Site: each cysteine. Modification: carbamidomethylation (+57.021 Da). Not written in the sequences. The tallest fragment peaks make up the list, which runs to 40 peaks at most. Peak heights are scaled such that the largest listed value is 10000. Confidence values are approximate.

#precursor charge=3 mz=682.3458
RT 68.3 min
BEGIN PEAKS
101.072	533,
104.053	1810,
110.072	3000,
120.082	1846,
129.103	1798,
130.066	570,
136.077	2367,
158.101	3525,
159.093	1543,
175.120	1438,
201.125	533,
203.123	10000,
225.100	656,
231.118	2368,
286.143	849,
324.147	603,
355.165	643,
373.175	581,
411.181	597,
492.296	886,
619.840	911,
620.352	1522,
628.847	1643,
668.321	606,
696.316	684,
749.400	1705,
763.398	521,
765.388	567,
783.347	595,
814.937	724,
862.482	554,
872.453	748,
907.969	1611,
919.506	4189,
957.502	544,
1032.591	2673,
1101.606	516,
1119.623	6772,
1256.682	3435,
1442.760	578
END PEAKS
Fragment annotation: 175.12 = y1 +R, 492.30 = y4 +GFL, 620.35 = y5 +Q, 749.40 = y6 +E, 862.48 = y7 +I, 919.51 = y8 +G, 1032.59 = y9 +L, 1119.62 = y10 +S, 1256.68 = y11 +H, 628.85 = y11^2, 1442.76 = y12 +W, 814.94 = y14^2 +VS, 872.45 = y15^2 +D, 907.97 = y16^2 +A, 957.50 = y17^2 +V, 231.12 = b2 +MV, 1101.61 = y10-H2O, 619.84 = y11-H2O^2, 203.12 = a2, 201.13 = int(SL), 225.10 = int(HS), 286.14 = int(VAD), 324.15 = int(WH), 373.18 = int(ADVS), 411.18 = int(SWH), 101.07 = Q immonium, 104.05 = M immonium, 110.07 = H immonium, 120.08 = F immonium, 159.09 = W immonium
Match: MVADVSWHSLGIEQGFLR
Estimated confidence: confident
Mods: none
Mass error: -2.2 ppm
Share of listed intensity explained: 82%
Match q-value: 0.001
Source protein: Phosphatidylinositol-glycan-specific phospholipase D (GPLD1, A0A6J2DMD4)
Protein positions: 129-146
Measured neutral mass: 2044.016 Da
Specificity: one end was not made by the enzyme

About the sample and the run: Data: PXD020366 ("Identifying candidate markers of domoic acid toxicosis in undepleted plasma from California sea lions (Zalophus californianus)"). Source species: Zalophus californianus. Sample details: material: plasma, undepleted. Peptides were produced with trypsin as the protease. Measurements were performed with Orbitrap Fusion Lumos as the instrument.